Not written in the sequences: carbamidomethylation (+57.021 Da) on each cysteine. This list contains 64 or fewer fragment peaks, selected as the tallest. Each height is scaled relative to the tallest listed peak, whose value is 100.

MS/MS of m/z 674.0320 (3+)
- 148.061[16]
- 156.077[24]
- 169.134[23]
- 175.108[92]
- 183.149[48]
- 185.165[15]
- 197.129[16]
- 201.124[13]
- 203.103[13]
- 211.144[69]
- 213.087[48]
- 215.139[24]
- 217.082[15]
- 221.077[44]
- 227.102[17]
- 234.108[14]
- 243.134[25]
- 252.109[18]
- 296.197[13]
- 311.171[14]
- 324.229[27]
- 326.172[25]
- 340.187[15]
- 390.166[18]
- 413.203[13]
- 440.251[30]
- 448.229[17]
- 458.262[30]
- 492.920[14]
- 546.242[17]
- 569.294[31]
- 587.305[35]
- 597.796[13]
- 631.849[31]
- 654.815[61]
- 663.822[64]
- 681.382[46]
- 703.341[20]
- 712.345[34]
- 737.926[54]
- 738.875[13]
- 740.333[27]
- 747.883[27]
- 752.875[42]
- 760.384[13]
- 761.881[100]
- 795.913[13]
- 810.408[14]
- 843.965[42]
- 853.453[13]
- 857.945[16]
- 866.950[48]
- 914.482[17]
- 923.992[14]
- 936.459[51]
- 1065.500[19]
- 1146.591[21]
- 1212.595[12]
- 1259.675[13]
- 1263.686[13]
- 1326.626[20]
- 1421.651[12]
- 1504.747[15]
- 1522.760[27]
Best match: ETKVEPYEVHNPVPLIVG 0.99
Molecular formula: C93H146N22O28
Mass error: +3.2 ppm
Share of listed intensity explained: 63%
Cleavages seen: 9 of 17
Precursor neutral mass: 2019.074 Da
Stretches of unproven order: E1-V4, P6-H10, V17-G18
Labelled peaks:
* 169.13 = int. PV-CO
* 175.11 = y2+
* 183.15 = int. PL-CO
* 197.13 = int. PV
* 203.10 = a2+
* 211.14 = int. PL
* 213.09 = b2-H2O+
* 227.10 = int. EP
* 252.11 = int. HN
* 311.17 = int. NPV
* 324.23 = int. PLI
* 326.17 = int. VEP
* 390.17 = int. EPY
* 440.25 = b4-H2O+
* 448.23 = int. VHNP
* 458.26 = b4+
* 569.29 = b5-H2O+
* 587.31 = b5+
* 597.80 = b10-H2O++
* 654.82 = b11-H2O++
* 663.82 = b11++
* 703.34 = b12-H2O++
* 712.35 = b12++
* 740.33 = int. PYEVHN
* 752.88 = b13-H2O++
* 761.88 = b13++
* 810.41 = b14++
* 857.95 = b15-H2O++
* 866.95 = b15++
* 914.48 = b16-H2O++
* 1212.60 = b10+
* 1326.63 = b11+
* 1504.75 = b13-H2O+
* 1522.76 = b13+

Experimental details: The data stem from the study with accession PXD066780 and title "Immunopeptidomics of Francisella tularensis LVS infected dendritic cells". The peptides went into the measurement without being digested by a protease. For these measurements the instrument was Q Exactive.